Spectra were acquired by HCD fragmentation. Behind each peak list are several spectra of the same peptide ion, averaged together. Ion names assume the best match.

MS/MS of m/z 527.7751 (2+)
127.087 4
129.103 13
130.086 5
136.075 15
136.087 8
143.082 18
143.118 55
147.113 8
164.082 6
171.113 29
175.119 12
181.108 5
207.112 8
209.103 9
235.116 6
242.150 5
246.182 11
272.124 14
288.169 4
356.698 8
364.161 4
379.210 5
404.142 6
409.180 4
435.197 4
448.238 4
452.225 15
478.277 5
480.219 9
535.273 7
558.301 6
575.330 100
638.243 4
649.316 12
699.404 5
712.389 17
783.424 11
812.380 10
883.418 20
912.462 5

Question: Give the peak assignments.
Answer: 143.082 is b2 | 175.119 is y1 | 181.108 is int AH-CO | 209.103 is int AH | 235.116 is int HP | 272.124 is b3 | 288.169 is y5²⁺ | 356.698 is y6²⁺ | 379.210 is y3 | 409.180 is int AEAH | 435.197 is int EAHP | 452.225 is a5 | 478.277 is y4 | 480.219 is b5 | 558.301 is y5-NH3 | 575.330 is y5 | 712.389 is y6 | 783.424 is y7 | 912.462 is y8

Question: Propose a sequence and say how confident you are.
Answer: AAEAHPVGFR
ID confidence: firm, 99%

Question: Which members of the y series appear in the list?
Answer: y1, y3, y4, y5, y6, y7 and y8.

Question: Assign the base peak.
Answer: m/z 575.330 is assigned as y5, that is, the last 5 residues (PVGFR), charge 1+.

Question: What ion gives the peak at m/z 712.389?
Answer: The ion observed at m/z 712.389 is y6. It represents the last 6 residues (HPVGFR), charge 1+.